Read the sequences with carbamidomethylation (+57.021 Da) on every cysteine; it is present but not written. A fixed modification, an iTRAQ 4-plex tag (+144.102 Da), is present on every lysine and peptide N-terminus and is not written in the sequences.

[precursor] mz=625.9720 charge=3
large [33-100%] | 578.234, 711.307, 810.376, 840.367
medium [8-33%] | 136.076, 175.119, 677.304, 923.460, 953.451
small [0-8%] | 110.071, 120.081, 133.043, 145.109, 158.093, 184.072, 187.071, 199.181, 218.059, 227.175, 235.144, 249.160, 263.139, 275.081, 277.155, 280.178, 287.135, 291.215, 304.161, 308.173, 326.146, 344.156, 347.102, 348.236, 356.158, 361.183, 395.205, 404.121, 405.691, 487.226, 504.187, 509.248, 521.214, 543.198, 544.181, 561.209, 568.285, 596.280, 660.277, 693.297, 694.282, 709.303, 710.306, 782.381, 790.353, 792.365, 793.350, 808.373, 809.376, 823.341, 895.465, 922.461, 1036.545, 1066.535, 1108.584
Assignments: y1 at 175.119, y2 at 304.161, y3 at 361.183, y4 at 521.214, y5 at 578.234, y6 at 677.304, y7 at 840.367, y8 at 953.451, y9 at 1066.535, b1 at 308.173, b2 at 395.205, b3 at 509.248, b4 at 596.280, b5 at 711.307, b6 at 810.376, b7 at 923.460, b8 at 1036.545, y1-NH3 at 158.093, y2-NH3 at 287.135, y3-NH3 at 344.156, y4-NH3 at 504.187, y5-NH3 at 561.209, y6-NH3 at 660.277, y7-NH3 at 823.341, b5-H2O at 693.297, b5-NH3 at 694.282, b6-H2O at 792.365, b6-NH3 at 793.350, a1 at 280.178, a4 at 568.285, a6 at 782.381, a7 at 895.465, internal GE at 187.071, internal II-CO at 199.181, internal GC at 218.059, internal II at 227.175, internal YV-CO at 235.144, internal IY-CO at 249.160, internal YV at 263.139, internal GCG at 275.081, internal IY at 277.155, internal CGE at 347.102, internal GCGE at 404.121, immonium C(cam) at 133.043, immonium Y at 136.076, cleaved tag at 145.109
Proposed peptides:
  YSNSDVIIYVGCGER	99%
Chemical formula: C78[13C]3H126N21[15N]O27S
Error: -0.7 ppm
Cleavages seen: 14 of 14
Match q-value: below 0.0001
Protein match: V-type proton ATPase catalytic subunit A (Atp6v1a, P50516)
Location: 266-280
Neutral mass: 1874.894 Da
Stretches of unproven order: none

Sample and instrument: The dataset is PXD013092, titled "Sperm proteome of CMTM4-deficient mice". The biological source of the sample is Mus musculus. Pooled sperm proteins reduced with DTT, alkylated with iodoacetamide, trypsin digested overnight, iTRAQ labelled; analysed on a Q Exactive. Sample conditions: material: sperm; itraq mix: Cmtm4 knockout and wild type. The enzyme used for digestion was trypsin. Data were collected on Q Exactive.